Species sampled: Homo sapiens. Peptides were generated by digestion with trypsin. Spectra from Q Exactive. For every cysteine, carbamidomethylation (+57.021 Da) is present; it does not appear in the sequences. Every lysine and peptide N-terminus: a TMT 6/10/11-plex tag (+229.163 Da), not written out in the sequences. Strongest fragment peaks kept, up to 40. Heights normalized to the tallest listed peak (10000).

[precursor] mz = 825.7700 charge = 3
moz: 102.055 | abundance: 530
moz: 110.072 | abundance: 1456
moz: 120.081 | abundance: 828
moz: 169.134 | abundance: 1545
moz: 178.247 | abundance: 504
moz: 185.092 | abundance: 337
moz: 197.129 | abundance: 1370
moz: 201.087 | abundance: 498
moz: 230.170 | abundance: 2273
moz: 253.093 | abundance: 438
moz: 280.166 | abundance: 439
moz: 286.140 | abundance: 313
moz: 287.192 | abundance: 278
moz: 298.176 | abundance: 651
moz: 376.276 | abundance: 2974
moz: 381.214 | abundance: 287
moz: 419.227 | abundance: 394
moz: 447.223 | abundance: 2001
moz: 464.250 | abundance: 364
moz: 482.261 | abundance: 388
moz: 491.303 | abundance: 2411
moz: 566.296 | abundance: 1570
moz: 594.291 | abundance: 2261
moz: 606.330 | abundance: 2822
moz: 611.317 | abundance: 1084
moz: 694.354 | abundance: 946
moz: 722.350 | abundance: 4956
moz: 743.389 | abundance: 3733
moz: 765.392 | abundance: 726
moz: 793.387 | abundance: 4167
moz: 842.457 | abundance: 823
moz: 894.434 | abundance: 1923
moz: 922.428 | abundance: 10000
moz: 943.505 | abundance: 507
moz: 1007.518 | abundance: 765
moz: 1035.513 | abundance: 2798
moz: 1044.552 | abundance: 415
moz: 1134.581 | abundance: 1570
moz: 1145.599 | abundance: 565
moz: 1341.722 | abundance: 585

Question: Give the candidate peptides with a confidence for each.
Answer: GCFQAEIVPVTTTVHDDK, very strong, 99%

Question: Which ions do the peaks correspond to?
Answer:
m/z 102.055: imm. E
m/z 110.072: imm. H
m/z 120.081: imm. F
m/z 169.134: VP-CO internal
m/z 197.129: VP internal
m/z 201.087: AE internal
m/z 230.170: whole tag
m/z 253.093: HD internal
m/z 280.166: PVT-H2O internal
m/z 287.192: b_1
m/z 298.176: PVT internal
m/z 376.276: y_1
m/z 419.227: a_2
m/z 447.223: b_2
m/z 491.303: y_2
m/z 566.296: a_3
m/z 594.291: b_3
m/z 606.330: y_3
m/z 694.354: a_4
m/z 722.350: b_4
m/z 743.389: y_4
m/z 765.392: a_5
m/z 793.387: b_5
m/z 842.457: y_5
m/z 894.434: a_6
m/z 922.428: b_6
m/z 943.505: y_6
m/z 1007.518: a_7
m/z 1035.513: b_7
m/z 1044.552: y_7
m/z 1134.581: b_8
m/z 1145.599: y_8
m/z 1341.722: y_10

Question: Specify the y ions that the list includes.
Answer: y1, y2, y3, y4, y5, y6, y7, y8 and y10.

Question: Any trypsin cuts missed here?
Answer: No missed cleavages.